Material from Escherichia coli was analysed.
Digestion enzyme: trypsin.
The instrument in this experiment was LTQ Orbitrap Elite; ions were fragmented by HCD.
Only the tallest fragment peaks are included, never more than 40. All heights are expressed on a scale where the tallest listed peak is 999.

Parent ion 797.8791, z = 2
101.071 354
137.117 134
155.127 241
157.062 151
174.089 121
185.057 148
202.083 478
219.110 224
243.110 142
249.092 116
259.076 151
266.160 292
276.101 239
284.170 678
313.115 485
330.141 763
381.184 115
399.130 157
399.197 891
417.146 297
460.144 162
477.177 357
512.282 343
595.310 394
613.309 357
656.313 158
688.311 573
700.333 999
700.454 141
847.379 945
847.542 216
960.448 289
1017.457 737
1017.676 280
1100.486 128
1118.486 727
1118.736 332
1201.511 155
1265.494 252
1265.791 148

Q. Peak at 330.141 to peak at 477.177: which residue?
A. A gap of 147.036 fits methionine (M) with oxidation, residue mass 147.035.

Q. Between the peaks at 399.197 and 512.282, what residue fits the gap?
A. The two peaks differ by 113.085; this matches leucine or isoleucine (L/I), residue mass 113.084.

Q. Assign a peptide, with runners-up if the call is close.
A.
1. SNQM(+15.99)TGLFSTIDEK(+8.01) | 0.99

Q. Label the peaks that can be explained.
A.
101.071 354 imm. Q
137.117 134 y1-H2O
155.127 241 y1
157.062 151 ?
174.089 121 a2
185.057 148 b2-NH3
202.083 478 b2
219.110 224 ?
243.110 142 internal NQ
249.092 116 internal M(+15.99)T
259.076 151 ?
266.160 292 y2-H2O
276.101 239 internal QM(+15.99)
284.170 678 y2
313.115 485 b3-NH3
330.141 763 b3
381.184 115 y3-H2O
399.130 157 ?
399.197 891 y3
417.146 297 ?
460.144 162 b4-NH3
477.177 357 b4
512.282 343 y4
595.310 394 ?
613.309 357 ?
656.313 158 ?
688.311 573 ?
700.333 999 ?
700.454 141 ?
847.379 945 ?
847.542 216 ?
960.448 289 ?
1017.457 737 ?
1017.676 280 ?
1100.486 128 ?
1118.486 727 ?
1118.736 332 ?
1201.511 155 ?
1265.494 252 ?
1265.791 148 ?

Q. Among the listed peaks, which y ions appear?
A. y1, y2, y3 and y4.

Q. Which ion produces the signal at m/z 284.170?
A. mz=284.170; ion=y2; description=the last 2 residues (EK), charge 1+